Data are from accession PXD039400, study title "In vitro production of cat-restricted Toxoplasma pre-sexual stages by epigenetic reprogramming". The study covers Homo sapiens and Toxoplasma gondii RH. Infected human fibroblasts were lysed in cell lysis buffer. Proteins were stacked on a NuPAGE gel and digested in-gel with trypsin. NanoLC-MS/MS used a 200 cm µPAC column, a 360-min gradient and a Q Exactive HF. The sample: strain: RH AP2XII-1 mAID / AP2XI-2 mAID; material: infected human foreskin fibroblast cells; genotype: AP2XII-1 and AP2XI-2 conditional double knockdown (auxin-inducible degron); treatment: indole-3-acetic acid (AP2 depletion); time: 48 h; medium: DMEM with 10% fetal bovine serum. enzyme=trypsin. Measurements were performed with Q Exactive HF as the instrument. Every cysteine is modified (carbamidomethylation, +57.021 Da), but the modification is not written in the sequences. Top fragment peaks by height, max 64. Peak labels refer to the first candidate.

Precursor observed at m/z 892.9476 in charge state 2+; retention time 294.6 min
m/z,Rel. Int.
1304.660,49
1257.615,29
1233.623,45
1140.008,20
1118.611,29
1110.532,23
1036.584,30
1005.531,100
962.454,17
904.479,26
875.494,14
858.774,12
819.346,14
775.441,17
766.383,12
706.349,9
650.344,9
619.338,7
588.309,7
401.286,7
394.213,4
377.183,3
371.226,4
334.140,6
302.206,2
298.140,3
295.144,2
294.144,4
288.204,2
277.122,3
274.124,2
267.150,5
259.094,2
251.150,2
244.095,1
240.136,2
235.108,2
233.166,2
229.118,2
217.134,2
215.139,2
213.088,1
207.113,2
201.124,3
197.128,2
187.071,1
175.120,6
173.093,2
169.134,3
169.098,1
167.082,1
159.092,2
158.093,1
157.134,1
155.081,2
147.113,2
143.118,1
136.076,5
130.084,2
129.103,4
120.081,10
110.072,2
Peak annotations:
175.120 y1
288.204 y2
401.286 y3
775.441 y7
904.479 y8
1005.531 y9
1118.611 y10
1233.623 y11
1304.660 y12
187.071 b2
334.140 b3
158.093 y1-NH3
155.081 internal TA-H2O
173.093 internal TA
197.128 internal LT-H2O
201.124 internal DL-CO
215.139 internal LT
229.118 internal DL
267.150 internal FF-CO
277.122 internal EF
295.144 internal FF
120.081 immonium F
Interpretation: GEFFADLTESTADLLR
Confidence: probable, 90%
Alternatives: none
Elemental formula: C79H121N19O28
Calculated mass: 1783.8628 Da
Error: +10.0 ppm
Matched intensity: 55%
Bonds covered: 11 of 15
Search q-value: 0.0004
Source protein: TLD domain-containing protein (BN1205_059940, B9Q7B5)
Position in protein: 706-721
Taxon: Toxoplasma gondii
Precursor neutral mass: 1783.881 Da